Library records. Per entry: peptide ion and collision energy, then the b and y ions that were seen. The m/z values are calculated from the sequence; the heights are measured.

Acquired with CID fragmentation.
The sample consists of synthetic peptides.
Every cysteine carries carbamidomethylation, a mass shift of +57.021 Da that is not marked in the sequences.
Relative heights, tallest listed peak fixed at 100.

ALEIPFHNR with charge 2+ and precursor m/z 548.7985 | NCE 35
• 185.128 = 10% <b2>
• 289.162 = 2% <y2>
• 314.171 = 26% <b3>
• 392.217 = 8% <y6^2+>
• 426.221 = 3% <y3>
• 427.255 = 7% <b4>
• 456.738 = 7% <y7^2+>
• 513.280 = 4% <y8^2+>
• 524.308 = 2% <b5>
• 573.289 = 4% <y4>
• 670.342 = 100% <y5>
• 671.376 = 24% <b6>
• 783.426 = 9% <y6>
• 808.435 = 2% <b7>
• 912.469 = 7% <y7>

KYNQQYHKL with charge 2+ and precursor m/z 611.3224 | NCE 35
• 260.197 = 9% <y2>
• 397.256 = 4% <y3>
• 481.728 = 9% <b7^2+>
• 534.267 = 1% <b4>
• 545.775 = 100% <b8^2+>
• 547.275 = 17% <y8^2+>
• 560.319 = 2% <y4>
• 662.326 = 1% <b5>
• 688.378 = 2% <y5>
• 816.436 = 2% <y6>
• 825.389 = 5% <b6>
• 930.479 = 9% <y7>
• 962.448 = 23% <b7>
• 1093.542 = 7% <y8>

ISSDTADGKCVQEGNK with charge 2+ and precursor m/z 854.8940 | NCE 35
• 261.156 = 2% <y2>
• 288.155 = 2% <b3>
• 318.177 = 12% <y3>
• 403.182 = 4% <b4>
• 447.220 = 10% <y4>
• 504.230 = 4% <b5>
• 510.251 = 7% <y9^2+>
• 567.764 = 4% <y10^2+>
• 575.278 = 19% <y5>
• 603.283 = 4% <y11^2+>
• 631.788 = 3% <b12^2+>
• 653.806 = 59% <y12^2+>
• 674.347 = 14% <y6>
• 690.294 = 29% <b7>
• 696.309 = 3% <b13^2+>
• 711.320 = 10% <y13^2+>
• 724.820 = 2% <b14^2+>
• 747.316 = 3% <b8>
• 754.836 = 58% <y14^2+>
• 781.841 = 10% <b15^2+>
• 798.352 = 38% <y15^2+>
• 834.377 = 48% <y7>
• 875.411 = 4% <b9>
• 962.472 = 9% <y8>
• 1019.494 = 100% <y9>
• 1035.441 = 7% <b10>
• 1134.521 = 58% <y10>
• 1205.558 = 23% <y11>
• 1262.568 = 14% <b12>
• 1306.606 = 9% <y12>
• 1391.611 = 16% <b13>
• 1421.633 = 2% <y13>
• 1448.632 = 4% <b14>
• 1562.675 = 4% <b15>

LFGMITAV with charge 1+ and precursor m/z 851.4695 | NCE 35
• 318.181 = 6% <b3>
• 403.255 = 6% <y4>
• 449.222 = 17% <b4>
• 534.296 = 21% <y5>
• 562.306 = 37% <b5>
• 591.317 = 3% <y6>
• 663.353 = 24% <b6>
• 734.391 = 100% <b7>
• 738.385 = 2% <y7>

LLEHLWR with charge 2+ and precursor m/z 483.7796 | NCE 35
• 175.119 = 7% <y1>
• 227.175 = 28% <b2>
• 306.174 = 24% <y4^2+>
• 356.218 = 12% <b3>
• 361.198 = 85% <y2>
• 370.696 = 54% <y5^2+>
• 427.238 = 48% <y6^2+>
• 474.282 = 52% <y3>
• 493.277 = 9% <b4>
• 606.361 = 22% <b5>
• 611.341 = 57% <y4>
• 740.384 = 100% <y5>
• 792.440 = 9% <b6>
• 853.468 = 5% <y6>

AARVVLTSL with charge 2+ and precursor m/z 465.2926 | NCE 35
• 132.102 = 3% <y1>
• 143.081 = 1% <b2>
• 219.134 = 68% <y2>
• 299.183 = 5% <b3>
• 320.182 = 36% <y3>
• 356.229 = 7% <b7^2+>
• 394.255 = 4% <y7^2+>
• 398.251 = 7% <b4>
• 399.745 = 77% <b8^2+>
• 433.266 = 47% <y4>
• 497.319 = 49% <b5>
• 532.334 = 4% <y5>
• 610.404 = 68% <b6>
• 631.403 = 7% <y6>
• 711.451 = 100% <b7>
• 787.504 = 1% <y7>
• 798.483 = 63% <b8>

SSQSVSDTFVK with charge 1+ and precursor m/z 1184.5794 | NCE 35
• 390.162 = 3% <b4>
• 393.250 = 11% <y3>
• 489.230 = 8% <b5>
• 494.297 = 100% <y4>
• 576.262 = 5% <b6>
• 609.324 = 30% <y5>
• 691.289 = 7% <b7>
• 696.356 = 92% <y6>
• 792.337 = 22% <b8>
• 795.425 = 25% <y7>
• 882.457 = 45% <y8>
• 939.405 = 21% <b9>
• 1010.515 = 11% <y9>
• 1038.474 = 37% <b10>
• 1097.547 = 8% <y10>

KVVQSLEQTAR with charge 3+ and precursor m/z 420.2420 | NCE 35
• 175.119 = 4% <y1>
• 228.171 = 5% <b2>
• 238.135 = 12% <y4^2+>
• 246.156 = 15% <y2>
• 271.668 = 4% <b5^2+>
• 302.656 = 17% <y5^2+>
• 327.239 = 15% <b3>
• 328.211 = 55% <b6^2+>
• 347.204 = 28% <y3>
• 359.198 = 7% <y6^2+>
• 392.732 = 100% <b7^2+>
• 402.714 = 29% <y7^2+>
• 455.298 = 14% <b4>
• 456.761 = 18% <b8^2+>
• 466.743 = 8% <y8^2+>
• 475.262 = 76% <y4>
• 507.285 = 26% <b9^2+>
• 516.278 = 8% <y9^2+>
• 542.330 = 36% <b5>
• 565.812 = 1% <y10^2+>
• 604.305 = 67% <y5>
• 655.414 = 30% <b6>
• 717.389 = 1% <y6>
• 784.456 = 11% <b7>

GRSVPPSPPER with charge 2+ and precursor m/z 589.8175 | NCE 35
• 175.119 = 14% <y1>
• 214.130 = 10% <b2>
• 249.145 = 3% <b5^2+>
• 301.162 = 16% <b3>
• 341.680 = 9% <y6^2+>
• 390.206 = 35% <y7^2+>
• 400.230 = 27% <b4>
• 401.214 = 9% <y3>
• 438.240 = 17% <b9^2+>
• 439.740 = 2% <y8^2+>
• 483.256 = 1% <y9^2+>
• 497.283 = 5% <b5>
• 498.267 = 28% <y4>
• 502.762 = 3% <b10^2+>
• 561.307 = 8% <y10^2+>
• 585.299 = 3% <y5>
• 681.368 = 44% <b7>
• 682.352 = 30% <y6>
• 778.421 = 3% <b8>
• 779.405 = 100% <y7>
• 878.473 = 21% <y8>
• 965.505 = 40% <y9>
• 1004.516 = 50% <b10>

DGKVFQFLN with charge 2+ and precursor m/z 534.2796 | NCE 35
• 246.145 = 10% <y2>
• 301.151 = 10% <b3>
• 393.213 = 38% <y3>
• 400.219 = 19% <b4>
• 411.711 = 16% <b7^2+>
• 448.255 = 2% <y7^2+>
• 468.253 = 66% <b8^2+>
• 476.766 = 7% <y8^2+>
• 521.272 = 26% <y4>
• 547.287 = 27% <b5>
• 668.340 = 20% <y5>
• 675.346 = 49% <b6>
• 767.409 = 7% <y6>
• 822.414 = 41% <b7>
• 935.499 = 100% <b8>

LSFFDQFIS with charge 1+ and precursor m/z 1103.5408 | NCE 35
• 494.261 = 2% <y4>
• 495.260 = 1% <b4>
• 609.288 = 2% <y5>
• 610.287 = 5% <b5>
• 738.346 = 12% <b6>
• 756.356 = 3% <y6>
• 885.414 = 50% <b7>
• 903.425 = 5% <y7>
• 998.498 = 100% <b8>